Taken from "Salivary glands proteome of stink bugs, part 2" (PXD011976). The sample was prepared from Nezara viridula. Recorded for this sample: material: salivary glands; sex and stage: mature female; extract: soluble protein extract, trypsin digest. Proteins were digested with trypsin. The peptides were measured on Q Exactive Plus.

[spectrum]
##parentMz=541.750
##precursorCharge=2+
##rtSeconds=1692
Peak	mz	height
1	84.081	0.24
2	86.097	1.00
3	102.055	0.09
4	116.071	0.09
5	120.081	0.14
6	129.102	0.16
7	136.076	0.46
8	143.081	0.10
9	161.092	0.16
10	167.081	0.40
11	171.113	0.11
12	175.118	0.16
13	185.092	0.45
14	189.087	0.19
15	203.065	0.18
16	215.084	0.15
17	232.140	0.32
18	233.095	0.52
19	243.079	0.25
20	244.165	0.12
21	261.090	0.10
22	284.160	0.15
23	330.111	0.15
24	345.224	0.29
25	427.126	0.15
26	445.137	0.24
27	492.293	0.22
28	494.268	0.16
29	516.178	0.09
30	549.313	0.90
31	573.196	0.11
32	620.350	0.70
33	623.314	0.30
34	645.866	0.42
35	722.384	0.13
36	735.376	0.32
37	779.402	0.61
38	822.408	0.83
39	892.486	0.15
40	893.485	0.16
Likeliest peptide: EMSDAGFLGR 0.99
Mods: none | Monoisotopic mass: 1081.4862 Da | Intensity explained: 59% | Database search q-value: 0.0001 | Protein's organism: Nezara viridula | Neutral mass: 1081.485 Da
Peak assignments: 86.097: imm(L/I), 549.313: y5, 822.408: y8, 620.350: y6, 233.095: a2, 232.140: y2, 735.376: y7, 345.224: y3, 243.079: b2-H2O, 445.137: b4-H2O, 492.293: y4, 203.065: SD internal, 175.118: y1, 330.111: b3-H2O, 120.081: imm(F), 171.113: LG internal, 573.196: b6-H2O, 261.090: b2, 102.055: a1, 516.178: b5-H2O